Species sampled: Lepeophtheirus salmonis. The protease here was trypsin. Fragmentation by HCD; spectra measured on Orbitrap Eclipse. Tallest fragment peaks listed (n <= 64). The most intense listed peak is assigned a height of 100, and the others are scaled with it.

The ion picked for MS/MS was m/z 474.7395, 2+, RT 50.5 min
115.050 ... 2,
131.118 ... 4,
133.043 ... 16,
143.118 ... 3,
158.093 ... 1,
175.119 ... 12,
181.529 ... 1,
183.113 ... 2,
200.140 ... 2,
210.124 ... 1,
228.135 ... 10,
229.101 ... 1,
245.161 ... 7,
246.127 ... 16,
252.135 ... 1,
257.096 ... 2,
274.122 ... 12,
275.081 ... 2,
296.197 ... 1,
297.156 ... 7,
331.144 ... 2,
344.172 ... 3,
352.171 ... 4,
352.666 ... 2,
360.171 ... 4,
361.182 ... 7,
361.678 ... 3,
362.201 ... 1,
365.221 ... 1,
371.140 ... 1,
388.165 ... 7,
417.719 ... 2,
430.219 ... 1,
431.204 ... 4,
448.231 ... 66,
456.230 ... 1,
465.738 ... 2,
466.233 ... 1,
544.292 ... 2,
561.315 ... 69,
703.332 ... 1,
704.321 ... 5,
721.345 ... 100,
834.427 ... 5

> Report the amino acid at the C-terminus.
R, arginine.

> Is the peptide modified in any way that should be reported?
Yes. Mods: carbamidomethylation on C4.

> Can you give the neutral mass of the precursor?
Result 947.464 Da; calc: (m/z − 1.00728) × 2.

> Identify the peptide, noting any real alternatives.
GGLC(cam)ISWR
Assignment confidence: confident

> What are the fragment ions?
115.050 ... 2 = b2,
131.118 ... 4 = none,
133.043 ... 16 = imm C(cam),
143.118 ... 3 = none,
158.093 ... 1 = y1-17,
175.119 ... 12 = y1,
181.529 ... 1 = none,
183.113 ... 2 = none,
200.140 ... 2 = a3,
210.124 ... 1 = b3-18,
228.135 ... 10 = b3,
229.101 ... 1 = none,
245.161 ... 7 = none,
246.127 ... 16 = LC(cam)-28 internal,
252.135 ... 1 = none,
257.096 ... 2 = none,
274.122 ... 12 = LC(cam) internal,
275.081 ... 2 = none,
296.197 ... 1 = none,
297.156 ... 7 = none,
331.144 ... 2 = GLC(cam) internal,
344.172 ... 3 = y2-17,
352.171 ... 4 = y5-18^2+,
352.666 ... 2 = y5-17^2+,
360.171 ... 4 = a4,
361.182 ... 7 = none,
361.678 ... 3 = none,
362.201 ... 1 = none,
365.221 ... 1 = none,
371.140 ... 1 = none,
388.165 ... 7 = b4,
417.719 ... 2 = y6^2+,
430.219 ... 1 = y3-18,
431.204 ... 4 = y3-17,
448.231 ... 66 = y3,
456.230 ... 1 = none,
465.738 ... 2 = prec-18^2+,
466.233 ... 1 = none,
544.292 ... 2 = y4-17,
561.315 ... 69 = y4,
703.332 ... 1 = y5-18,
704.321 ... 5 = y5-17,
721.345 ... 100 = y5,
834.427 ... 5 = y6

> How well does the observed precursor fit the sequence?
The error is -0.3 ppm, given a calculated m/z of 474.7396.

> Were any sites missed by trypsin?
Zero.

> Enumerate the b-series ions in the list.
b2, b3 and b4.

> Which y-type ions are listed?
y1, y3, y4, y5 and y6.